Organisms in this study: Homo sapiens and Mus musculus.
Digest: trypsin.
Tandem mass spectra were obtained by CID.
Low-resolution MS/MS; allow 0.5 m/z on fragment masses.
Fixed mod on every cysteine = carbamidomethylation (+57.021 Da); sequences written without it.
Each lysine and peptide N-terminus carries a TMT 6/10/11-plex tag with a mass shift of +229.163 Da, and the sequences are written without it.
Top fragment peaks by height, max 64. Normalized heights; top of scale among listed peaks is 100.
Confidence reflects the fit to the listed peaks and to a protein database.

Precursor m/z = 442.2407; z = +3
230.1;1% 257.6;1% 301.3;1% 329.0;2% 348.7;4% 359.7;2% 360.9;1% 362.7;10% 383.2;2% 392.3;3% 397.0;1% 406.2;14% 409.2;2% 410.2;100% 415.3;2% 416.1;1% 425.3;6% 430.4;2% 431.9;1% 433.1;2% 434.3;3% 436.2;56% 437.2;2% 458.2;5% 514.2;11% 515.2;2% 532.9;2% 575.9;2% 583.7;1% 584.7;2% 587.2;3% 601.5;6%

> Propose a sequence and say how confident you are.
1) VEEHSPLER (high, 99%)

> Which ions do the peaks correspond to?
prec-H2O+++ = 436.2, b5++ = 406.2, y4 = 514.2, b4++ = 362.7, b2 = 458.2, b3 = 587.2, y7++ = 434.3, b8++ = 575.9, b1 = 329.0, y4 iso1 = 515.2

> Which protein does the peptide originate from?
Voltage-dependent L-type calcium channel subunit beta-3 (Cacnb3, P54285, Mus musculus), residues 389 to 397.

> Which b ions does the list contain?
b1, b2, b3, b4, b5 and b8.

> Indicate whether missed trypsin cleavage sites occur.
None.

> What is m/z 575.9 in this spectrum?
Ion b8++ is the peak at m/z 575.9: the first 8 residues (VEEHSPLE), charge 2+.